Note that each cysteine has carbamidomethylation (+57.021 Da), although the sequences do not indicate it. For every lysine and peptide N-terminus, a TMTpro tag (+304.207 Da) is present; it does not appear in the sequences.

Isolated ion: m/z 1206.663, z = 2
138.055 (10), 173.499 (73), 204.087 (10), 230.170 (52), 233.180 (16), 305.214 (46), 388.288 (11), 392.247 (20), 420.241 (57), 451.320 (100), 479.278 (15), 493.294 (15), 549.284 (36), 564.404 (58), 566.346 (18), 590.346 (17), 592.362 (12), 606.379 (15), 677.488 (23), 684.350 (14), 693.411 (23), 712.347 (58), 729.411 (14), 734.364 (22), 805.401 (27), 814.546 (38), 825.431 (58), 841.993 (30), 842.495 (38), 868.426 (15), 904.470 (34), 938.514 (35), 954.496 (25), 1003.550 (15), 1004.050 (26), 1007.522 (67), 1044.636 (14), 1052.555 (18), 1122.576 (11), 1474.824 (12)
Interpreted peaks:
451.32  y1
825.43  b4
564.40  y2
712.35  b3
420.24  b1
305.21  tag ion
814.55  y4
842.50  y12-H2O++ isotope
549.28  b2
938.51  b5
841.99  y12-H2O++
677.49  y3
392.25  a1
1052.56  b6
868.43  b12++
1044.64  y6
684.35  a3
1474.82  y10
Ranking:
1) DEYLINSQTTEHIIK	very strong
Share of listed intensity explained: 56%; Bonds covered: 11 of 14; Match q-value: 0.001; Organism: Rattus norvegicus

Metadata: Source organism: Rattus norvegicus. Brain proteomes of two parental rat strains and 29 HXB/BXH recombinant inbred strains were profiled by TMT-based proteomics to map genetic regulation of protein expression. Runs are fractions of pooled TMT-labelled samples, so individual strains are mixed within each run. The sample: material: whole brain. Proteolysis was carried out with trypsin. Fragment spectra were generated by HCD and measured on Orbitrap Fusion.